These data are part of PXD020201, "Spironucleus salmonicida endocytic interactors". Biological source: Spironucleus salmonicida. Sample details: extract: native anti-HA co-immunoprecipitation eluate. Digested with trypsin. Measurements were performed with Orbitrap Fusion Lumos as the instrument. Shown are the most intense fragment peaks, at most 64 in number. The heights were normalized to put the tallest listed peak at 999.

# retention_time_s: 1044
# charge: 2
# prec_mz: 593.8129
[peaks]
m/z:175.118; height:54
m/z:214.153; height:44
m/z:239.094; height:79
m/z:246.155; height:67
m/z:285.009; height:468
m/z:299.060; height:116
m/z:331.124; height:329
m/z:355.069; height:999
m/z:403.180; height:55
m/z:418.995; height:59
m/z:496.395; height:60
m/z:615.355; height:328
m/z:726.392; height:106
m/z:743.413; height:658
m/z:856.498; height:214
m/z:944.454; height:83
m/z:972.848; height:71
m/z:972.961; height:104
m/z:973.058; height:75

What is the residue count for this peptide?
The peptide has 10 residues.

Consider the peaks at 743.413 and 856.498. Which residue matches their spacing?
Between the peaks lies a gap of 113.085, matching leucine or isoleucine (L/I), for which the residue mass is 113.084.

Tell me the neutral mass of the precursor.
Evaluating 2 × (m/z − 1.00728) gives 1185.611 Da.

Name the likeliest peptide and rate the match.
SDQIQQQIAR, probability 99%

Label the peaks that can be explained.
175.118 y1
246.155 y2
615.355 y5
743.413 y6
856.498 y7
331.124 b3
726.392 y6-NH3

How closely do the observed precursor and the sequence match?
The expected m/z is 593.8124, making the error +0.9 ppm.